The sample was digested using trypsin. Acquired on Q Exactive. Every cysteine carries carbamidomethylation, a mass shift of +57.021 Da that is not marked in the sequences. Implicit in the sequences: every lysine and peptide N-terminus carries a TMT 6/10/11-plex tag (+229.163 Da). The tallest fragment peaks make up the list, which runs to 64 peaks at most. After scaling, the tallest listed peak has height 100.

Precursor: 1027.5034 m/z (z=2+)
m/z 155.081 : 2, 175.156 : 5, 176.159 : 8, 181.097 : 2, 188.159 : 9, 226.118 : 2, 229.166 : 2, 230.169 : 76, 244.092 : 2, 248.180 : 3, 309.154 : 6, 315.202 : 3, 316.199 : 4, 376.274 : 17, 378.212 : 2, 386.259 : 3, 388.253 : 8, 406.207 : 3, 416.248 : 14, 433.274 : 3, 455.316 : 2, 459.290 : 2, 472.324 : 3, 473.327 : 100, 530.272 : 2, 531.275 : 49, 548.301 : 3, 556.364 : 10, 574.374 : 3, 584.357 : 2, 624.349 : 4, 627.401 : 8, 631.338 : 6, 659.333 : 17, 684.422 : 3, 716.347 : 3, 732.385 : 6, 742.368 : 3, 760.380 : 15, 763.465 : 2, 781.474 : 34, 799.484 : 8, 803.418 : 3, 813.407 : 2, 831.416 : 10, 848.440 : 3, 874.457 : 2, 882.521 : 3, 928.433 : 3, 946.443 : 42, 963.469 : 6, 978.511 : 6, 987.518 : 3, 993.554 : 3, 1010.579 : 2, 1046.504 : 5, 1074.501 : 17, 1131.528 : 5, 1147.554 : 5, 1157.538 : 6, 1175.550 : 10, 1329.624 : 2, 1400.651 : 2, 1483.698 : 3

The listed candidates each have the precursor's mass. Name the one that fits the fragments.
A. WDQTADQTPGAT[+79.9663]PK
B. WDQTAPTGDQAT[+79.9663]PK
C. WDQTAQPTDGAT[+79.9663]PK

The answer is A, WDQTADQTPGAT[+79.9663]PK.

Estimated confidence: 99%
Peak assignments: y1 +K at 376.274, y2 +P at 473.327, b1 +W at 416.248, b2 +D at 531.275, b3 +Q at 659.333, b4 +T at 760.380, b5 +A at 831.416, b6 +D at 946.443, b7 +Q at 1074.501, b8 +T at 1175.550, b10 +PG at 1329.624, b11 +A at 1400.651, y2-H2O at 455.316, y3-H3PO4 at 556.364, y4-H3PO4 at 627.401, y5-H3PO4 at 684.422, y6-H3PO4 at 781.474, y7-H3PO4 at 882.521, y7-NH3 at 963.469, y8-H3PO4 at 1010.579, b4-H2O at 742.368, b5-H2O at 813.407, b6-H2O at 928.433, b8-H2O at 1157.538, b12-H3PO4 at 1483.698, a1 at 388.253, a3 at 631.338, a4 at 732.385, a5 at 803.418, a7 at 1046.504, a8 at 1147.554, parent-H3PO4 2+ at 978.511, int. PG at 155.081, int. PGA at 226.118, int. DQ at 244.092, tag ion at 230.169